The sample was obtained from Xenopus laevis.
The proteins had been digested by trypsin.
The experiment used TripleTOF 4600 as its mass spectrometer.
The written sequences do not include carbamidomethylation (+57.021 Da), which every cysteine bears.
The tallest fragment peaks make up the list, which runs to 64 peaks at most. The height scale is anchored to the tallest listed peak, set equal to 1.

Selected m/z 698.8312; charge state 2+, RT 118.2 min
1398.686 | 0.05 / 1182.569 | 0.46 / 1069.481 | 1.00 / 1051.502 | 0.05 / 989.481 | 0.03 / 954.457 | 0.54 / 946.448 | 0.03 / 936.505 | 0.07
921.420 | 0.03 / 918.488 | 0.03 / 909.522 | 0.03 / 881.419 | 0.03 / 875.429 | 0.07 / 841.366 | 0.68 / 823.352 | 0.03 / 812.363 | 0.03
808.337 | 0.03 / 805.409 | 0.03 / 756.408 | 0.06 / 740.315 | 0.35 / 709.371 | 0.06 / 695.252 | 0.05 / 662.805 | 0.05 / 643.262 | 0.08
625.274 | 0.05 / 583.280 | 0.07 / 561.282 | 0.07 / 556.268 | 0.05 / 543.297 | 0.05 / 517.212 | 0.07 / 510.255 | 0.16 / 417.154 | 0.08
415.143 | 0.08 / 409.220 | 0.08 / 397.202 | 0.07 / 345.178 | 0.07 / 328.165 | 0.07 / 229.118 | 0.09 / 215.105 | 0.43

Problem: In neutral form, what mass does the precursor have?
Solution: With 1.00728 as the proton mass, (m/z − 1.00728) × 2 = 1395.648 Da.

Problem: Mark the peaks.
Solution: 409.220 y3+ +FDK, 510.255 y4+ +T, 625.274 y5+ +D, 740.315 y6+ +D, 841.366 y7+ +T, 954.457 y8+ +L, 1069.481 y9+ +D, 1182.569 y10+ +I, 215.105 b2+ +DV, 823.352 y7-H2O+, 583.280 y10-NH3++

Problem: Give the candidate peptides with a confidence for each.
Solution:
1. DVIDLTDDTFDK 99%

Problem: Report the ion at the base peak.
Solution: m/z 1069.481 is identified as y9+, representing the last 9 residues (DLTDDTFDK), charge 1+.